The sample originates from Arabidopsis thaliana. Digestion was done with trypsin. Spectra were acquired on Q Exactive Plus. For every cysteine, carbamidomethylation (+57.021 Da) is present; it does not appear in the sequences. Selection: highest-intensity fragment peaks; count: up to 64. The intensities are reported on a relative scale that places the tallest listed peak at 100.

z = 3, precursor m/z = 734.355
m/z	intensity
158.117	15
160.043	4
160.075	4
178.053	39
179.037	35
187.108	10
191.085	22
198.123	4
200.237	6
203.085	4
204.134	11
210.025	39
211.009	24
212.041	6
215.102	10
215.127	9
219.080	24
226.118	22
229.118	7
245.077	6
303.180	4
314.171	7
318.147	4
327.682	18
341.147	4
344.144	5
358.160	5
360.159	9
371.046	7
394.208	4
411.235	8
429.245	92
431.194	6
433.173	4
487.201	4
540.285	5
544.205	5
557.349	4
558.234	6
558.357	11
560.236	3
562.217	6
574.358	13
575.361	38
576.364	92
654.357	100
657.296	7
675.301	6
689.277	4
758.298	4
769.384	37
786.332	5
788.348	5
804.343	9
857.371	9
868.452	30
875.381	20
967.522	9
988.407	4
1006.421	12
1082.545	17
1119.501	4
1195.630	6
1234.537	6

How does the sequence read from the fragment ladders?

The neutral mass of the precursor (m/z 734.355, 3+) is 2200.043 Da.

y series, C-terminal residue first, counted from water plus a proton (19.018):
y2 204.134: +185.116 = a gap that could be G + K
y4 429.245: +225.111 = a gap that could be P + Q
y6 654.357: +225.112 = a gap that could be P + Q
y7 769.384: +115.027 = D
y8 868.452: +99.068 = V
y9 967.522: +99.070 = V
y10 1082.545: +115.023 = D
y11 1195.630: +113.085 = L/I
The whole peptide (MH+) lies 1005.42 above the last y ion, matching unidentified residues

From the N-terminus, the b series, with one proton (1.007) as its origin:
b2 219.080: +218.073 = a gap that could be A + M(+15.99), or M + S
b3 318.147: +99.067 = V
b4 433.173: +115.026 = D
b5 562.217: +129.044 = E
b6 675.301: +113.084 = L/I
b7 804.343: +129.042 = E
b8 875.381: +71.038 = A
b9 1006.421: +131.040 = M
b10 1119.501: +113.080 = L/I
b11 1234.537: +115.036 = D

What the steps support is [218.073]VDELEAMLDVVD[225.112][225.111][185.116]; they leave the rest open. Leu and Ile weigh the same, so both are written L.

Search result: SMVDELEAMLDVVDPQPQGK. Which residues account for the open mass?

218.073: SM, 218.073 by calculation
225.112: PQ, 225.111 by calculation
225.111: PQ, 225.111 by calculation
185.116: GK, 185.116 by calculation
The whole peptide comes to 2200.039 Da, against 2200.043 measured.

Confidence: 99%
Explained peaks: 204.134 y2, 429.245 y4, 215.127 y4++, 654.357 y6, 327.682 y6++, 769.384 y7, 868.452 y8, 967.522 y9, 1082.545 y10, 1195.630 y11, 219.080 b2, 318.147 b3, 433.173 b4, 562.217 b5, 675.301 b6, 804.343 b7, 875.381 b8, 1006.421 b9, 1119.501 b10, 1234.537 b11, 187.108 y2-NH3, 411.235 y4-H2O, 544.205 b5-H2O, 657.296 b6-H2O, 786.332 b7-H2O, 857.371 b8-H2O, 988.407 b9-H2O, 191.085 a2, 198.123 internal PQ-CO, 203.085 internal AM, 215.102 internal VD, 226.118 internal PQ, 229.118 internal LD, 245.077 internal DE, 314.171 internal LEA, 341.147 internal DPQ, 344.144 internal VDE, 358.160 internal DEL, 360.159 internal MLD, 431.194 internal AMLD, 487.201 internal DELE